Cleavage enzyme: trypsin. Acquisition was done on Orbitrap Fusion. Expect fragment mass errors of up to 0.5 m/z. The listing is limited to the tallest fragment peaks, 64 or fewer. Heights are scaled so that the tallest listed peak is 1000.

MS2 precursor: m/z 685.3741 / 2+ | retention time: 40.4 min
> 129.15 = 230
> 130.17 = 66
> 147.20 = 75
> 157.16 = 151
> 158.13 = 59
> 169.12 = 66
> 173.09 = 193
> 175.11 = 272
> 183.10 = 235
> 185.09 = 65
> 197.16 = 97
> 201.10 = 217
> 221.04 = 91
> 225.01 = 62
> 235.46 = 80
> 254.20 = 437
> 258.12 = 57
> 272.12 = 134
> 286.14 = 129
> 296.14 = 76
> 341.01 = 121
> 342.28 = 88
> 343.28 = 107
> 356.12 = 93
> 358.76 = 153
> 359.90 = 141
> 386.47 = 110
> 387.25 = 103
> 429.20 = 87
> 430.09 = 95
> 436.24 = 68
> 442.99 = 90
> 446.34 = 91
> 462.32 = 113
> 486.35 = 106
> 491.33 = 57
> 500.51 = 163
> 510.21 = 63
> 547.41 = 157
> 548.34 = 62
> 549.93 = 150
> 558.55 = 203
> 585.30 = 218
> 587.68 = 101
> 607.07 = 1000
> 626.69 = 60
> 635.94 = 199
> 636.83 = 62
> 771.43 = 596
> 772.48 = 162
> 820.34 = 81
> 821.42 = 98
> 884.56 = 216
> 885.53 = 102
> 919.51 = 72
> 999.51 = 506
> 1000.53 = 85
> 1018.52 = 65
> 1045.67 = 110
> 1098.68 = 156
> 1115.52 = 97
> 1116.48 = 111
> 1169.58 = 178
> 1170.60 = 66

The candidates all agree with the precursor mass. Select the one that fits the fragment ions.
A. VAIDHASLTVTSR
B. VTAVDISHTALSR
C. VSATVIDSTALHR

B = VTAVDISHTALSR. Matched b and y ions per candidate: 5 for A, 19 for B and 5 for C.

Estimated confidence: 99%
Marked peaks:
- 175.11: y1
- 446.34: y4
- 547.41: y5
- 771.43: y7
- 386.47: y7^2
- 884.56: y8
- 442.99: y8^2
- 999.51: y9
- 500.51: y9^2
- 1098.68: y10
- 549.93: y10^2
- 1169.58: y11
- 585.30: y11^2
- 635.94: y12^2
- 201.10: b2
- 272.12: b3
- 486.35: b5
- 157.16: y1-H2O
- 429.20: y4-NH3
- 491.33: y9-H2O^2
- 183.10: b2-H2O
- 254.20: b3-H2O
- 173.09: a2
- 548.34: y5 M+1
- 772.48: y7 M+1
- 885.53: y8 M+1
- 1000.53: y9 M+1
- 1170.60: y11 M+1